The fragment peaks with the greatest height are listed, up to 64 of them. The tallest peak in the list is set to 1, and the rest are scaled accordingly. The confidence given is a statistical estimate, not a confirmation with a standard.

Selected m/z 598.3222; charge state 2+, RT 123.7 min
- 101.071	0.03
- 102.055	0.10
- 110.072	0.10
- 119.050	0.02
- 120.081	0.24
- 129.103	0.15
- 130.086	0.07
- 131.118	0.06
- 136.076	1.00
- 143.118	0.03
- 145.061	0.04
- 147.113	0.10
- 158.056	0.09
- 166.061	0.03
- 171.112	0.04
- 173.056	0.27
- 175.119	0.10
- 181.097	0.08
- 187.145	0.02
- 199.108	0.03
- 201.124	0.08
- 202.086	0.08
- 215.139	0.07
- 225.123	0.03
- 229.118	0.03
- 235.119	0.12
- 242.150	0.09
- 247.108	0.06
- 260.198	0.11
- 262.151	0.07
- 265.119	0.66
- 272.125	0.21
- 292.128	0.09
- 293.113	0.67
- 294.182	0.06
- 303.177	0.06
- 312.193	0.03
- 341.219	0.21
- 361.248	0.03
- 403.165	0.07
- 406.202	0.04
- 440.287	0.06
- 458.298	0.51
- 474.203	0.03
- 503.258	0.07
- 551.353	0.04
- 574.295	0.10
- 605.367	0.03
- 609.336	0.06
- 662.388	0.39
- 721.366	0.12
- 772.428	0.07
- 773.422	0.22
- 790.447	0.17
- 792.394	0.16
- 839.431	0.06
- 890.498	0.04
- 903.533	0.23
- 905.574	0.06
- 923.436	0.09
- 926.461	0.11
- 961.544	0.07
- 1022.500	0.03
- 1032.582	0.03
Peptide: YEIQGFPTLK
Certainty: confident
Mods: none
Monoisotopic mass: 1194.6285 Da
Precursor mass error: +1.1 ppm
Bonds covered: 9 of 9
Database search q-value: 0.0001
Observed mass: 1194.630 Da
Ions assigned:
101.071 → imm(Q)
102.055 → imm(E)
120.081 → imm(F)
129.103 → y1-H2O
130.086 → y1-NH3
136.076 → imm(Y)
147.113 → y1
171.112 → internal PT-CO
181.097 → internal PT-H2O
187.145 → internal TL-CO
199.108 → internal PT
215.139 → internal TL
242.150 → internal IQ
260.198 → y2
265.119 → a2
293.113 → b2
294.182 → y5-H2O++
312.193 → internal PTL
361.248 → y3
406.202 → b3
440.287 → y4-H2O
458.298 → y4
605.367 → y5
662.388 → y6
773.422 → y7-NH3
790.447 → y7
903.533 → y8
1032.582 → y9

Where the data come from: The digest was prepared with trypsin. Data were collected on Q Exactive.